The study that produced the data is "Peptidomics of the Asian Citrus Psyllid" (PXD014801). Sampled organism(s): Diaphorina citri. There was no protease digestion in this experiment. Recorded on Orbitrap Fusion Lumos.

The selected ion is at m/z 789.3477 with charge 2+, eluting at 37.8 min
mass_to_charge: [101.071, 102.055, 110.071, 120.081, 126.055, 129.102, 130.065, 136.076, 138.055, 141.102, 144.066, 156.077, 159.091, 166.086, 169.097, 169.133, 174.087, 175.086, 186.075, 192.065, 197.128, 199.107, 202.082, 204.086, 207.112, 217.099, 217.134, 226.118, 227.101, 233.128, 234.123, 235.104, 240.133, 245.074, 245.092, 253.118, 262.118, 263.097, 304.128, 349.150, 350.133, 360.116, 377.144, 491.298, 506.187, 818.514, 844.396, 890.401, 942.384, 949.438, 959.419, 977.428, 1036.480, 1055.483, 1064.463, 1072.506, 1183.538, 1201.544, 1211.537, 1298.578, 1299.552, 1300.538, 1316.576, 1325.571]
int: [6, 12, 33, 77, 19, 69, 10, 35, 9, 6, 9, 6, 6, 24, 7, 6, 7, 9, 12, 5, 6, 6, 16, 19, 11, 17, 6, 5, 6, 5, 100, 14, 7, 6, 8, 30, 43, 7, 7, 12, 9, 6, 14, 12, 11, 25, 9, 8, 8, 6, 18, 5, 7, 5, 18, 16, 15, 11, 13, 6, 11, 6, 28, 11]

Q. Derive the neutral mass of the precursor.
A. 1576.681 Da, calculated as (m/z − 1.00728) × 2.

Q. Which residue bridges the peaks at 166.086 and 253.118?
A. The distance between the peaks is 87.032, which fits the residue mass of serine (S), 87.032.

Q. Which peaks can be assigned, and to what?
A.
- 166.09: y1
- 253.12: y2
- 844.40: y7
- 959.42: y8
- 1072.51: y9
- 1201.54: y10
- 1316.58: y11
- 262.12: b2
- 377.14: b3
- 506.19: b4
- 890.40: b7
- 977.43: b8
- 1064.46: b9
- 1211.54: b10
- 1325.57: b11
- 235.10: y2-H2O
- 350.13: y3-NH3
- 942.38: y8-NH3
- 1055.48: y9-NH3
- 1183.54: y10-H2O
- 1299.55: y11-NH3
- 245.09: b2-NH3
- 360.12: b3-NH3
- 234.12: a2
- 349.15: a3
- 949.44: a8
- 174.09: int(NS-CO)
- 202.08: int(NS)
- 245.07: int(DE)
- 102.06: E immonium
- 120.08: F immonium

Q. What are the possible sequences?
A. NFDEIDRSSFNSF
How sure: high

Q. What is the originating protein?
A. Neuropeptide PDF (A0A2U9PFS5), residues 138 to 150; the same sequence is also encoded elsewhere (other genes: 1).

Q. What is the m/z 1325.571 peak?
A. Ion: b11. m/z: 1325.571. Corresponds to the first 11 residues (NFDEIDRSSFN), charge 1+.

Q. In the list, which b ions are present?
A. b2, b3, b4, b7, b8, b9, b10 and b11.